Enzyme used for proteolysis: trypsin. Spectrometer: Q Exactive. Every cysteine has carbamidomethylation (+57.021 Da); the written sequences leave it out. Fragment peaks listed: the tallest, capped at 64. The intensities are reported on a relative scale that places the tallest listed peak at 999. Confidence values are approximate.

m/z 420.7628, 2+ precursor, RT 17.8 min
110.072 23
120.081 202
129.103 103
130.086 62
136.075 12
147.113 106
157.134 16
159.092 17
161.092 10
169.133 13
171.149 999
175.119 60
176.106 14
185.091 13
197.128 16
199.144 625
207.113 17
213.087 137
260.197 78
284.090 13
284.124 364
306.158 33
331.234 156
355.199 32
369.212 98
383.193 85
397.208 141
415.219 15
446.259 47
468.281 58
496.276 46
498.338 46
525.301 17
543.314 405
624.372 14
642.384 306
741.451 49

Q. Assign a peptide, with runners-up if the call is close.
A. VVVPDALK
Posterior probability: 0.99

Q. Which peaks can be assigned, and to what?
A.
129.103	y1-H2O
130.086	y1-NH3
147.113	y1
169.133	VP-CO internal
171.149	a2
185.091	PD-CO internal
197.128	VP internal
199.144	b2
213.087	PD internal
260.197	y2
284.124	PDA internal
331.234	y3
383.193	VPDA internal
397.208	PDAL internal
446.259	y4
525.301	y5-H2O
543.314	y5
624.372	y6-H2O
642.384	y6
741.451	y7

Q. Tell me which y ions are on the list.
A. y1, y2, y3, y4, y5, y6 and y7.

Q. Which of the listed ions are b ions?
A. b2.

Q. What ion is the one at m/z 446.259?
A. That peak, m/z 446.259, is y4: the last 4 residues (DALK), charge 1+.